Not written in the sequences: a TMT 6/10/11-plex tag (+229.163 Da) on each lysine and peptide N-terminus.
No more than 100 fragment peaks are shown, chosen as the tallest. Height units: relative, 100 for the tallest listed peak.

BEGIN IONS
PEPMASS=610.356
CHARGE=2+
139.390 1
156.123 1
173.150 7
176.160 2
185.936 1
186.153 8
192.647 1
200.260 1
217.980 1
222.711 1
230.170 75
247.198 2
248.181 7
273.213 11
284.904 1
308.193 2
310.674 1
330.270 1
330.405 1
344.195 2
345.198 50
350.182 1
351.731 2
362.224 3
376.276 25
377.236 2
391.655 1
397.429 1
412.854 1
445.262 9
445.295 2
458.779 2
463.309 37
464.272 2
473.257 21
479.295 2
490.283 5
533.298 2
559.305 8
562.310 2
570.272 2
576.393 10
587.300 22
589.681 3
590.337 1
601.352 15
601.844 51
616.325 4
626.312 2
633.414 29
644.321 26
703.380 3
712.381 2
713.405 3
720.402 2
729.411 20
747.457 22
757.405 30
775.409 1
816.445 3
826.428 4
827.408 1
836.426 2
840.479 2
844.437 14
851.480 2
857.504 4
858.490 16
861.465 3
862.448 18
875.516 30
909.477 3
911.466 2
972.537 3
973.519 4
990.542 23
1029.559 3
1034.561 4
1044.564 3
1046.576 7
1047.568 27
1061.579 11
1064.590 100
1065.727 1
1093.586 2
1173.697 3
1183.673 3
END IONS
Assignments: 230.170 (cleaved tag); 345.198 (b1); 376.276 (y1); 445.262 (a2); 445.295 (y2-H2O); 463.309 (y2); 473.257 (b2); 559.305 (a3); 570.272 (b3-NH3); 576.393 (y3); 587.300 (b3); 601.352 (precursor-H2O²⁺); 601.844 (precursor-NH3²⁺); 616.325 (a4); 626.312 (b4-H2O); 633.414 (y4); 644.321 (b4); 729.411 (a5); 747.457 (y5); 757.405 (b5); 816.445 (a6); 826.428 (b6-H2O); 827.408 (b6-NH3); 844.437 (b6); 857.504 (y6-H2O); 858.490 (y6-NH3); 875.516 (y6)
Possible sequences:
1) DQNGLSK (99%)
Formula: C46[13C]8H92N12[15N]2O17; Calculated monoisotopic mass: 1218.6974 Da; Matched intensity: 62%; Bond coverage: 6 of 6; Measured neutral mass: 1218.697 Da; Order taken from the database: none

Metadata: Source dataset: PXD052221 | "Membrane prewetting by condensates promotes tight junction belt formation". The sample comes from Canis lupus familiaris. Time-resolved APEX2 proximity proteomics of ZO-1 in MDCK-II cells after a calcium switch, to follow how tight junction composition changes during belt assembly. Samples are compared with the calcium-depleted state (time zero) using TMT10plex labelling. Experimental condition: strain: MDCK-II. Digestion protease: trypsin. Mass spectrometer used: Orbitrap Fusion Lumos.